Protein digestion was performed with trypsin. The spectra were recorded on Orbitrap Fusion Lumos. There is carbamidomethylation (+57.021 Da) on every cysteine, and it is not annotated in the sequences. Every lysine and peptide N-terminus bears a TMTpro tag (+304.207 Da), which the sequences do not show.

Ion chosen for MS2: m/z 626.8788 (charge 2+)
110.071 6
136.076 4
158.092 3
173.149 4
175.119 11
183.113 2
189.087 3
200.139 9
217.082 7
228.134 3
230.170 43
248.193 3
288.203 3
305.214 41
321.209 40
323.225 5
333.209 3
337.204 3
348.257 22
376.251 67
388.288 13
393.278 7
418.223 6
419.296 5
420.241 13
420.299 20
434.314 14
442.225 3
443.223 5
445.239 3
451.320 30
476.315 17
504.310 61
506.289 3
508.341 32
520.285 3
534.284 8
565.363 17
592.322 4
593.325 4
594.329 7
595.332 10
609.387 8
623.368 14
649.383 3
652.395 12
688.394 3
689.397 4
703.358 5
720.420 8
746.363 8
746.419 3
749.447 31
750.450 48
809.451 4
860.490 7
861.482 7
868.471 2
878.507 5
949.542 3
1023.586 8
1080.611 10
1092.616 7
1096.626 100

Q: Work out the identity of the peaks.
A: {"whole tag": 305.21, "a1": 348.26, "b1": 376.25, "y1": 451.32, "a2": 476.32, "b2": 504.31, "y2": 508.34, "y3": 565.36, "y4": 652.40, "b4": 688.39, "y5": 749.45}

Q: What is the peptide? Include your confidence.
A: AQPSGGK - 99%

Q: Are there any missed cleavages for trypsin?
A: No.

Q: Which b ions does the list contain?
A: b1, b2 and b4.

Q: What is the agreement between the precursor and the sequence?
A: By calculation the m/z is 626.8789, which means an error of -0.1 ppm.